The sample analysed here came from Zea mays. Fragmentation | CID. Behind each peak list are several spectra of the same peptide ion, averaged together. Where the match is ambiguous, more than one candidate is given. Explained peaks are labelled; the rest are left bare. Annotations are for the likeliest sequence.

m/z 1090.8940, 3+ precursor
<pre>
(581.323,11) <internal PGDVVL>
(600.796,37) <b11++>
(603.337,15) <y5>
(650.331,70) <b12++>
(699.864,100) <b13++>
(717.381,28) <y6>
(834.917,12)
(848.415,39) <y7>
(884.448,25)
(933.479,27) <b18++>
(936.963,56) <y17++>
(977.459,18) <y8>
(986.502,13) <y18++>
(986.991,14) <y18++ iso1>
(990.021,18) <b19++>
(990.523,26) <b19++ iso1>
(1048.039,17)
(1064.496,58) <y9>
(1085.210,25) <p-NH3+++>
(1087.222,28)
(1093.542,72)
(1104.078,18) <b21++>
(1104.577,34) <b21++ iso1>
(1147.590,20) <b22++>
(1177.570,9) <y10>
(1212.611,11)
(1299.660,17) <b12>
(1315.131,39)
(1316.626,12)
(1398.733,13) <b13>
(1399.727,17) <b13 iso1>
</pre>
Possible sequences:
1. RPASSPLVDNYVVPGDVVLDLSEMNNQTIK (confidence 0.90)
Formula: C142H232N38O48S
Monoisotopic mass: 3269.6602 Da
Share of listed intensity explained: 76%
Order not fixed by the main ion series: R1-Y11, P14-V18, N26-K30